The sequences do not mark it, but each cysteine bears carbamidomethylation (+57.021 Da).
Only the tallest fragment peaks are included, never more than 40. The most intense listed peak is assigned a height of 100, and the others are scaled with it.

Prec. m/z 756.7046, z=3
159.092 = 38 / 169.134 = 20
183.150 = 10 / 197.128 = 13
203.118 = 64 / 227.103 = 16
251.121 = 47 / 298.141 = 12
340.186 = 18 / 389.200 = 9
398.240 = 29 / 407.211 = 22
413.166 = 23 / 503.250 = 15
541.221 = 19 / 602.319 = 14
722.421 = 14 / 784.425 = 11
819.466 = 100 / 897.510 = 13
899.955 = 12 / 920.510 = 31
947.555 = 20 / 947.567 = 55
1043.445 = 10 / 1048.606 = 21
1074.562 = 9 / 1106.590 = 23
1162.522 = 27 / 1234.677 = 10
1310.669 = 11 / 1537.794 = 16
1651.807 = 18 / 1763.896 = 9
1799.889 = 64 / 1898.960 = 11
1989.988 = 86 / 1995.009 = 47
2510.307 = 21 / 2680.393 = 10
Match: KFMPEADQSQWTPLEYVAK
Confidence in the match: 90%
Other contenders: none close
Mods: none
Elemental formula: C104H154N24O31S
Calculated mass: 2267.0933 Da
Precursor mass error: -0.6 ppm
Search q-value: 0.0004
From protein: Dihydropteridine reductase (NEMVEDRAFT_v1g242045, A7S0R5)
Species: Nematostella vectensis
Precursor neutral mass: 2267.092 Da
Residues the ladder does not order: K1-M3, P4-Q10, P13-K19
Annotated peaks:
159.092 = 38 "imm(W)" / 169.134 = 20 "?"
183.150 = 10 "?" / 197.128 = 13 "?"
203.118 = 64 "?" / 227.103 = 16 "?"
251.121 = 47 "?" / 298.141 = 12 "int(PEA)"
340.186 = 18 "int(PLE)" / 389.200 = 9 "b3-H2O"
398.240 = 29 "?" / 407.211 = 22 "b3"
413.166 = 23 "int(PEAD)" / 503.250 = 15 "int(PLEY)"
541.221 = 19 "?" / 602.319 = 14 "int(PLEYV)"
722.421 = 14 "?" / 784.425 = 11 "?"
819.466 = 100 "y7" / 897.510 = 13 "?"
899.955 = 12 "?" / 920.510 = 31 "y8"
947.555 = 20 "?" / 947.567 = 55 "?"
1043.445 = 10 "?" / 1048.606 = 21 "?"
1074.562 = 9 "?" / 1106.590 = 23 "y9"
1162.522 = 27 "b10" / 1234.677 = 10 "?"
1310.669 = 11 "?" / 1537.794 = 16 "?"
1651.807 = 18 "?" / 1763.896 = 9 "?"
1799.889 = 64 "?" / 1898.960 = 11 "?"
1989.988 = 86 "?" / 1995.009 = 47 "?"
2510.307 = 21 "?" / 2680.393 = 10 "?"

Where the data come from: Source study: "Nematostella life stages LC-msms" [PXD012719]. The sample under study is from Nematostella vectensis. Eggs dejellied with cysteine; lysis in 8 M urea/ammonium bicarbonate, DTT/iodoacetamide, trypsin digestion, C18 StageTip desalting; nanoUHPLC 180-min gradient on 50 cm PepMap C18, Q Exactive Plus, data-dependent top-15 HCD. Protease for the digest: trypsin. Fragment m/z values are singly charged equivalents where a charge could be assigned, and as recorded otherwise.